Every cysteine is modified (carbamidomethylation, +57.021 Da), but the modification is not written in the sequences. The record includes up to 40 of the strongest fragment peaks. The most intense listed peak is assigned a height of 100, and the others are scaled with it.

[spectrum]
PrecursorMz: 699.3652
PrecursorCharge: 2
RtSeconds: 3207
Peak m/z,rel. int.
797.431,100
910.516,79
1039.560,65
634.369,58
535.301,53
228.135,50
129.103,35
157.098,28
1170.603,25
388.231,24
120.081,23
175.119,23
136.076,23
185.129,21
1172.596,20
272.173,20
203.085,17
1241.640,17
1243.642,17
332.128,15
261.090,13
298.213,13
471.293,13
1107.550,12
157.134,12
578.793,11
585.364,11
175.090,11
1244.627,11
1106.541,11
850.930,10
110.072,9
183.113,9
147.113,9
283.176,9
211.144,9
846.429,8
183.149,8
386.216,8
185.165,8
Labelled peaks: [(175.119, "y1"), (388.231, "y4"), (535.301, "y5"), (634.369, "y6"), (797.431, "y7"), (910.516, "y8"), (1039.560, "y9"), (1170.603, "y10"), (1241.640, "y11"), (157.098, "b2"), (228.135, "b3"), (1106.541, "b11-H2O"), (129.103, "a2"), (175.090, "internal AM-CO"), (203.085, "internal AM"), (261.090, "internal ME"), (332.128, "internal AME"), (120.081, "immonium F"), (136.076, "immonium Y"), (1107.550, "b11-H2O isotope")]
First choice: GVAMELYVFGGVR
Confidence in the match: confident
Molecular formula: C64H100N16O17S; Explained intensity: 74%; Cleavages seen: 9 of 12; Protein match: Gigaxonin (GAN, Q9H2C0); Taxon: Homo sapiens; Observed mass: 1396.716 Da; Order taken from the database: G1-V2, G10-V12

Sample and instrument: The sample was obtained from Homo sapiens. These are HCD spectra.